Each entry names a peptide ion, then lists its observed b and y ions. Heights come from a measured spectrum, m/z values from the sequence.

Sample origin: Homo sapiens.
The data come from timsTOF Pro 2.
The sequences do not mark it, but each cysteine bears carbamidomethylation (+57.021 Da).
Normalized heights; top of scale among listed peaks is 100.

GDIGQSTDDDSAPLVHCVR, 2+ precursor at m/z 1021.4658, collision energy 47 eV
434.218 30 y3
471.220 52 b5
558.252 35 b6
571.277 100 y4
670.345 31 y5
880.482 37 y7
951.519 28 y8
1153.578 51 y10
1383.632 26 y12

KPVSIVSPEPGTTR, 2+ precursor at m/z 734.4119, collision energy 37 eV
325.223 53 b3
525.340 74 b5
531.289 30 y5
624.408 100 b6
757.384 24 y7
844.416 69 y8
943.484 46 y9
1056.568 27 y10
1143.600 25 y11
1242.669 35 y12
1293.705 6 b13

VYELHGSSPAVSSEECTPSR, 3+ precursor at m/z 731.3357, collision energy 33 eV
359.204 56 y3
460.251 35 y4
521.254 91 b10 2+
614.304 85 b12 2+
620.282 100 y5
642.325 76 b5
660.298 66 y12 2+
699.346 37 b6
747.330 73 y14 2+
749.325 67 y6
873.410 38 b8
878.367 46 y7
965.399 54 y8
1041.500 85 b10
1052.431 55 y9
1140.568 54 b11
1151.500 22 y10
1227.600 82 b12

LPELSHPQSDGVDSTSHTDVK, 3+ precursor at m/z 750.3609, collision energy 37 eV
451.740 62 b8 2+
462.256 24 y4
495.230 65 y9 2+
581.280 50 b11 2+
599.315 44 y5
677.362 32 b6
686.347 73 y6
786.860 63 y15 2+
787.394 100 y7
855.390 81 y16 2+
874.427 51 y8
989.453 52 y9
1002.451 62 b19 2+
1019.969 59 y19 2+
1068.496 84 y20 2+
1104.532 37 b10
1145.543 25 y11